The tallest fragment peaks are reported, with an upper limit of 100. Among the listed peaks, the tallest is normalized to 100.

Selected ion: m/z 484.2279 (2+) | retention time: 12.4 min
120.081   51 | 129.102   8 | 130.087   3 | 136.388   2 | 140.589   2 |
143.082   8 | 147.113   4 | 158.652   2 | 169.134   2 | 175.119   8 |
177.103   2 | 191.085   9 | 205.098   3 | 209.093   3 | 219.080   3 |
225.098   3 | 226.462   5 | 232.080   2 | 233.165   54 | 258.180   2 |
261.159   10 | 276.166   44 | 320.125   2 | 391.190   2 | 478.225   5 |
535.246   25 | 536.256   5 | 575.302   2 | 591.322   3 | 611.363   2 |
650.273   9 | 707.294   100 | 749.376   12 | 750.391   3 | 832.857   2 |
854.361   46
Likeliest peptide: IFGDGSDTR
Conf.: very high
Theoretical neutral mass: 966.4407 Da
Precursor error: +0.6 ppm
Share of listed intensity explained: 81%
Cleavages seen: 8 of 8
Measured neutral mass: 966.441 Da
Order not fixed by the main ion series: none
Ion assignments:
120.08,imm. F
175.12,y1
177.10,FG-CO internal
205.10,FG internal
233.17,a2
261.16,b2
276.17,y2
320.13,FGD internal
391.19,y3
478.23,y4
535.25,y5
650.27,y6
707.29,y7
854.36,y8

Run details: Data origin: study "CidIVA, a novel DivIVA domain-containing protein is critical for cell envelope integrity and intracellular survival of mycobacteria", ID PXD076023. Experimental condition: organism: Mycobacterium smegmatis; material: cell lysate immunoprecipitate; treatment: anti-FLAG pull-down; time: 12 h growth. Proteins were cut into peptides with trypsin. Spectra were acquired by HCD fragmentation; the instrument was orbitrap.